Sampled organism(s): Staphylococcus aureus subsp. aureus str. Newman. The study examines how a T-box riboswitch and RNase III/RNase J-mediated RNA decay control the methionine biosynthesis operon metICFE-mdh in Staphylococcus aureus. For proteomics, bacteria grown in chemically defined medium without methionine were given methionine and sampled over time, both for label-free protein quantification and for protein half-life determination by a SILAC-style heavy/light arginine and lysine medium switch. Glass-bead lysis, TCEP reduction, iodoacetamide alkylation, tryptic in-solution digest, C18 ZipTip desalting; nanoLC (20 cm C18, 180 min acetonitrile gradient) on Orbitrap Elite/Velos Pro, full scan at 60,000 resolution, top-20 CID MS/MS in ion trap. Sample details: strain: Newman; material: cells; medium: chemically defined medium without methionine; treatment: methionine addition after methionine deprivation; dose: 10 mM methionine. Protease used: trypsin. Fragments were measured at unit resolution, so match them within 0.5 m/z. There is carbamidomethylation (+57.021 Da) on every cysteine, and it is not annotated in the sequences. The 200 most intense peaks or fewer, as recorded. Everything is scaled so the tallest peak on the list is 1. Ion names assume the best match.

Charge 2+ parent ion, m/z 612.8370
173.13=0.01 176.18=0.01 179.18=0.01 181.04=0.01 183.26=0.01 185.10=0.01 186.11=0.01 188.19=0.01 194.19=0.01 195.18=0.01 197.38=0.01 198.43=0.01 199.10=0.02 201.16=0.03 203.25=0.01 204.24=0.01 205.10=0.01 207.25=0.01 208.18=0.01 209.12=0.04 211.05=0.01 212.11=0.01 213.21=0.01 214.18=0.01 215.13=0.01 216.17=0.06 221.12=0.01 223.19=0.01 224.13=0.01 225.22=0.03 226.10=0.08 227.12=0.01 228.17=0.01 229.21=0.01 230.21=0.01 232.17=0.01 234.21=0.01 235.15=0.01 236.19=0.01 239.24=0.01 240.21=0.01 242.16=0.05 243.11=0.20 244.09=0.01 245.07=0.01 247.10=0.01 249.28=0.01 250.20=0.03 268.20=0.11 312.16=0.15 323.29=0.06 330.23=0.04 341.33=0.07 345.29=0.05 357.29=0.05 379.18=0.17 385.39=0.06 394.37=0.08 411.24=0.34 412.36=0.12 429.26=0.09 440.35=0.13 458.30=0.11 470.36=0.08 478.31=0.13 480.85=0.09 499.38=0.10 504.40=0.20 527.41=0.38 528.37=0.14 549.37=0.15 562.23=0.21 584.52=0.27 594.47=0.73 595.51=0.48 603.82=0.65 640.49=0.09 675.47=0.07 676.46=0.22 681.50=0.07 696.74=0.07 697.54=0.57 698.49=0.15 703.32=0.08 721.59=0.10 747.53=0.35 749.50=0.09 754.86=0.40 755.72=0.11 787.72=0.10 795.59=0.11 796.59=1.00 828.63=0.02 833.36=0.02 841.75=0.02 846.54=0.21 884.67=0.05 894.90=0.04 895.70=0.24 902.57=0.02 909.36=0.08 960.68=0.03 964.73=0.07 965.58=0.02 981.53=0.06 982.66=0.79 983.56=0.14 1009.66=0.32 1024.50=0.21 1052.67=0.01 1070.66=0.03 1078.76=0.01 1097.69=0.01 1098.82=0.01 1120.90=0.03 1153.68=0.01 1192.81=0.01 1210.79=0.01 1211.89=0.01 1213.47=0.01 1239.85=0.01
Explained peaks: 242.16 (y2 +SK[Label:13C(6)15N(2)]) | 341.33 (y3 +V) | 470.36 (y4 +E) | 527.41 (y5 +G) | 640.49 (y6 +I) | 697.54 (y7 +G) | 796.59 (y8 +V) | 895.70 (y9 +V) | 982.66 (y10 +S) | 243.11 (b2 +NQ) | 330.23 (b3 +S) | 429.26 (b4 +V) | 528.37 (b5 +V) | 698.49 (b7 +GI) | 884.67 (b9 +GE) | 1070.66 (b11 +VS) | 323.29 (y3-H2O) | 964.73 (y10-H2O) | 226.10 (b2-NH3) | 312.16 (b3-H2O) | 411.24 (b4-H2O) | 681.50 (b7-NH3) | 603.82 (precursor-H2O 2+)
Proposed peptides:
1. NQSVVGIGEVSK[Label:13C(6)15N(2)], firm
PTMs: a heavy SILAC label on K12 | Calculated mass: 1223.6601 Da | Mass error: -0.5 ppm | Intensity explained: 45% | Taxon: Staphylococcus aureus